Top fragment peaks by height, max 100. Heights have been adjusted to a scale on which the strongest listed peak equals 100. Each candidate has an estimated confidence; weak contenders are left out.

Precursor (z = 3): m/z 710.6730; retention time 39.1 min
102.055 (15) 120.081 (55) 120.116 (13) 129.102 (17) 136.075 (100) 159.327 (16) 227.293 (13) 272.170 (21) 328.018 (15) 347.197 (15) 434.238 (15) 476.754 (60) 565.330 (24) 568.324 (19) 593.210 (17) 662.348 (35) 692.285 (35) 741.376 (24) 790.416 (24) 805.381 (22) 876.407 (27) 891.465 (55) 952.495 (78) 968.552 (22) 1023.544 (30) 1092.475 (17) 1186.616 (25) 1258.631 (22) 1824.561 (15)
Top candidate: KEGFDDIAESFTQICVAEK - 0.90
Modified residues: none
Calculated monoisotopic mass: 2128.9987 Da
Precursor mass error: -0.7 ppm
Share of listed intensity explained: 37%
Protein match: Rubrerythrin family protein (CPZ25_016520, A0A4P9CB56)
Residues: 117-135
Taxon: Eubacterium maltosivorans
Peak assignments: 102.055 (imm. E), 120.081 (imm. F), 129.102 (y1-H2O), 347.197 (y3), 662.348 (y6), 692.285 (b6), 790.416 (y7), 805.381 (b7), 876.407 (b8), 891.465 (y8), 1092.475 (b10)

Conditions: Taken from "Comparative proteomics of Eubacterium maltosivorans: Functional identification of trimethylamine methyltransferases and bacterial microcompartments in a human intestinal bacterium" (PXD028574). Organism of origin: Eubacterium maltosivorans. The sample: material: cells; medium: basal medium with 2.5 g/L peptone and 2.5 g/L yeast extract; time: late exponential phase. Proteolysis was carried out with trypsin. The instrument in this experiment was Orbitrap Exploris 480; ions were fragmented by HCD.